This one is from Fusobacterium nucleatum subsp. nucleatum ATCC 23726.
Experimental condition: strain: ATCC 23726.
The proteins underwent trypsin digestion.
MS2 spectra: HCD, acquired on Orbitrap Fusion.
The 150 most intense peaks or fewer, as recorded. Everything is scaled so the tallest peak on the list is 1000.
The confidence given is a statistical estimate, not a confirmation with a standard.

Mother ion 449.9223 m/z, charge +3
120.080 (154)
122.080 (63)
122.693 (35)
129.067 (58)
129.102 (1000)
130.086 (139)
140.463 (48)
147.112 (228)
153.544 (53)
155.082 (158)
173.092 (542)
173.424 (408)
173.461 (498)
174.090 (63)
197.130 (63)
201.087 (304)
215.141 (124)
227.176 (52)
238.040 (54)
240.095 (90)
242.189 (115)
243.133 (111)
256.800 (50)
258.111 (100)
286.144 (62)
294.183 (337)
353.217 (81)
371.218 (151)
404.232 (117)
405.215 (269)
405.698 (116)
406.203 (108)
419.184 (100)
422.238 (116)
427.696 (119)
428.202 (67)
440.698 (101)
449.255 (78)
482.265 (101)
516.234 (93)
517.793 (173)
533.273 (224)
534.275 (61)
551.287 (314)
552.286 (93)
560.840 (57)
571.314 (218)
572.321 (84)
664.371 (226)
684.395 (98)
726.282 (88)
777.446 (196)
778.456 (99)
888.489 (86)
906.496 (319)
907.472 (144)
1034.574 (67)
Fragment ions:
| m/z | ion |
|---|---|
| 147.112 | y1 |
| 294.183 | y2 |
| 422.238 | y3 |
| 551.287 | y4 |
| 664.371 | y5 |
| 777.446 | y6 |
| 906.496 | y7 |
| 1034.574 | y8 |
| 517.793 | y8(2+) |
| 201.087 | b2 |
| 571.314 | b5 |
| 684.395 | b6 |
| 129.102 | y1-H2O |
| 130.086 | y1-NH3 |
| 404.232 | y3-H2O |
| 405.215 | y3-NH3 |
| 533.273 | y4-H2O |
| 888.489 | y7-H2O |
| 173.092 | a2 |
| 215.141 | EI-CO internal |
| 227.176 | LL internal |
| 242.189 | IK internal |
| 243.133 | EI internal |
| 258.111 | EQ internal |
| 120.080 | Imm-F |
| 534.275 | y4-H2O+i |
| 552.286 | y4+i |
| 572.321 | b5+i |
| 778.456 | y6+i |
First choice: AEIKELLEQFK
Match confidence: 99%
Modified residues: none | Monoisotopic mass: 1346.7446 Da | Mass error: +0.4 ppm | Order not fixed by the main ion series: A1-E2